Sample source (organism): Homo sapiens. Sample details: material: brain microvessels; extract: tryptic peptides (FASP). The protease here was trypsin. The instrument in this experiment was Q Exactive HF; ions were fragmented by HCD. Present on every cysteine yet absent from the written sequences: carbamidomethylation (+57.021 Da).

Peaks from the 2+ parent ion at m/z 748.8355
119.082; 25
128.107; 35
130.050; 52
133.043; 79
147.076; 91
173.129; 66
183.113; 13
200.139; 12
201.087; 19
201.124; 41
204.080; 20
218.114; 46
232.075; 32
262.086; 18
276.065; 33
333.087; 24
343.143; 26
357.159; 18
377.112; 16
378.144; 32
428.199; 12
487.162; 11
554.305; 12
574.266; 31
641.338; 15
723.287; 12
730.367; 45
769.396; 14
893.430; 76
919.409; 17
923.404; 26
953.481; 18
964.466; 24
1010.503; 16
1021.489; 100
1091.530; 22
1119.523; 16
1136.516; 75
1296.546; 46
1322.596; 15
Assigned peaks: 147.076 [y1], 218.114 [y2], 378.144 [y3], 574.266 [y5], 730.367 [y6], 893.430 [y7], 964.466 [y8], 1021.489 [y9], 1136.516 [y10], 1296.546 [y11], 201.124 [b2], 923.404 [b8], 1119.523 [b10], 130.050 [y1-NH3], 201.087 [y2-NH3], 183.113 [b2-H2O], 343.143 [b3-H2O], 173.129 [a2], 1091.530 [a10], 204.080 [int CA-CO], 232.075 [int CA], 262.086 [int TC], 276.065 [int CD], 333.087 [int CDG], 357.159 [int PVC], 377.112 [int TCD], 428.199 [int PVCA], 133.043 [imm. C(cam)]
Top hit: VTCDGAYRPVCAQ
Estimated confidence: near certain
Calculated monoisotopic mass: 1495.6548 Da
Precursor error: +1.1 ppm
Share of listed intensity explained: 84%
Source protein: Agrin (AGRN, O00468)
Position in protein: 419-431
Taxon: Homo sapiens
Measured neutral mass: 1495.656 Da
Cleavage: one end was not made by the enzyme
Stretches of unproven order: V1-T2, P9-V10